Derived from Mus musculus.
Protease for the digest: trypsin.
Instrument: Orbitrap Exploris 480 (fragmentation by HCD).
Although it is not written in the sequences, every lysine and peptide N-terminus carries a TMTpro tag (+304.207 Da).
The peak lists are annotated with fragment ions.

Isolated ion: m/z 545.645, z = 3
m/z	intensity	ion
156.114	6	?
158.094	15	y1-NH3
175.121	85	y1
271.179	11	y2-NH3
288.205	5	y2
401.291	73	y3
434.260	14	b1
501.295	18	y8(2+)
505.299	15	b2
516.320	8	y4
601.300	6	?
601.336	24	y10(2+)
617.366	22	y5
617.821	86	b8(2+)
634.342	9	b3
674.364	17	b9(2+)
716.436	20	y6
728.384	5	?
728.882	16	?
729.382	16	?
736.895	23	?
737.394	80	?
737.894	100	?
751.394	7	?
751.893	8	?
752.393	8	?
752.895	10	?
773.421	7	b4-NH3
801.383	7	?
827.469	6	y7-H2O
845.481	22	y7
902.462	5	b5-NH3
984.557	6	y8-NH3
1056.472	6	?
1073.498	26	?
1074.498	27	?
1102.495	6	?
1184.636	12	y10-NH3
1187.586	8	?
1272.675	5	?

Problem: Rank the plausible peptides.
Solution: EAEREVTDLLR
Match confidence: firm, 99%

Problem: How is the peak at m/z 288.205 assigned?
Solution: m/z 288.205 is assigned as y2, that is, the last 2 residues (LR), charge 1+.

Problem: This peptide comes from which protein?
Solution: Laminin subunit gamma-1 (Lamc1, P02468), residues 1075 to 1085.